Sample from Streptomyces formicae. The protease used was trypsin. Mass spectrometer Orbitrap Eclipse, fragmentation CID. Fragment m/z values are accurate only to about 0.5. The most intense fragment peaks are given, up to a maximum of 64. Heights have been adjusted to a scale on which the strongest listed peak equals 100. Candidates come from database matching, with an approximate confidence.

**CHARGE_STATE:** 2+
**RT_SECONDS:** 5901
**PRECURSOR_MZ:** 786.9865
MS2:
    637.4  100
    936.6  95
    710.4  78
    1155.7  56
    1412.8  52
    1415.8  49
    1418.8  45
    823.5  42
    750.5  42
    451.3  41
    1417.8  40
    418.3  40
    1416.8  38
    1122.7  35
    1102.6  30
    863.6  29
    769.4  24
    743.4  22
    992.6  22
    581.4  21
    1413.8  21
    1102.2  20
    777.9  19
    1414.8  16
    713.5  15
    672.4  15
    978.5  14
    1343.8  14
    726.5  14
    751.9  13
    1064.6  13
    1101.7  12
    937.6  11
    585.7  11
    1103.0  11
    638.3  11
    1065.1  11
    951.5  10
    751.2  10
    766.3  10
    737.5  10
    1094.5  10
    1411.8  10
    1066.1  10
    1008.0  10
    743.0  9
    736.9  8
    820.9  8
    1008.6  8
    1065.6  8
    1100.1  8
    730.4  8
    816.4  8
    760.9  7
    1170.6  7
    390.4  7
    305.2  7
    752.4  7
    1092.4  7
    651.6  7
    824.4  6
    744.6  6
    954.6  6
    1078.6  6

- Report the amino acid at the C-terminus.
  Lysine (K)

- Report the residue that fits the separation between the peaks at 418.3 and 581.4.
  The gap amounts to 163.1; the matching residue is tyrosine (Y) at residue mass 163.1.

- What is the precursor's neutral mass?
  Neutral mass = 2 × (m/z − 1.00728) = 1571.958 Da.

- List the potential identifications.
  * [TMTpro]-LYELIWK[TMTpro] (prob. 99%)

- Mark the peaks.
  390.4 → a1
418.3 → b1
451.3 → y1
581.4 → b2
637.4 → y2
638.3 → y2 iso1
710.4 → b3
750.5 → y3
777.9 → p-H2O++
823.5 → b4
824.4 → b4 iso1
863.6 → y4
936.6 → b5
937.6 → b5 iso1
992.6 → y5
1122.7 → b6
1155.7 → y6

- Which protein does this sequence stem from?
  DNA topoisomerase 1 (topA, A0ABY3WE57), residues 406 to 412.

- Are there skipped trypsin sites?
  No.

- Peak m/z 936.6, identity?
  That peak, m/z 936.6, is b5: the first 5 residues (LYELI), charge 1+.

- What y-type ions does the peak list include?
  y1, y2, y3, y4, y5 and y6.